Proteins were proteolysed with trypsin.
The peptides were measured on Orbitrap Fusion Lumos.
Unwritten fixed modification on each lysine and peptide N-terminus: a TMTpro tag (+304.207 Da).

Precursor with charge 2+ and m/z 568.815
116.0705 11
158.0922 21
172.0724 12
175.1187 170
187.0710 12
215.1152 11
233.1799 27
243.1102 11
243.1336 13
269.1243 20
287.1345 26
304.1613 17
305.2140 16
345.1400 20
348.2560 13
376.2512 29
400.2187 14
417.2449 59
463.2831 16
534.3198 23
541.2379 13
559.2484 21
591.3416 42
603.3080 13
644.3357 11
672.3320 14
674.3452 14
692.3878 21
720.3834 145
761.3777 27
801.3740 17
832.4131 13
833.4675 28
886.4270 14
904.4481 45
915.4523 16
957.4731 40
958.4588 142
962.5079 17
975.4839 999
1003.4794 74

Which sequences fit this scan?
ASAGEIER
Assignment confidence: confident, 99%
Close rivals: n/a

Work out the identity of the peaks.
{"y1-NH3": 158.0922, "y1": 175.1187, "y2-NH3": 287.1345, "y2": 304.1613, "whole tag": 305.2140, "internal SAGE": 345.1400, "a1": 348.2560, "b1": 376.2512, "y3-NH3": 400.2187, "y3": 417.2449, "b2": 463.2831, "b3": 534.3198, "b4": 591.3416, "y5": 603.3080, "y6": 674.3452, "a5": 692.3878, "b5": 720.3834, "y7": 761.3777, "b6": 833.4675, "b7": 962.5079}